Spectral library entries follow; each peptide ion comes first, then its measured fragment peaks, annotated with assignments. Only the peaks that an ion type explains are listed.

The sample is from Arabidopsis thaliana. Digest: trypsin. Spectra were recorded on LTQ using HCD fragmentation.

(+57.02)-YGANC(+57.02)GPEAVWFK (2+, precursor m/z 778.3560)
(120.080;10) immonium F
(129.102;19) y1-H2O+
(130.086;8) y1-NH3+
(136.075;20) immonium Y
(147.112;16) y1+
(159.091;17) immonium W
(193.096;100) a1+
(227.101;5) internal-PE
(250.118;9) a2+
(278.112;45) b2+
(294.180;17) y2+
(298.137;6) internal-PEA
(306.159;4) internal-WF-CO
(334.151;5) internal-WF
(349.148;10) b3+
(435.195;4) a4+
(463.190;5) b4+
(480.261;25) y3+
(579.327;9) y4+
(623.219;6) b5+
(650.361;7) y5+
(876.459;12) y7+
(933.481;20) y8+
(1093.507;11) y9+
(1207.541;9) y10+
(1278.580;7) y11+
(1335.595;12) y12+
Reliability: 0.85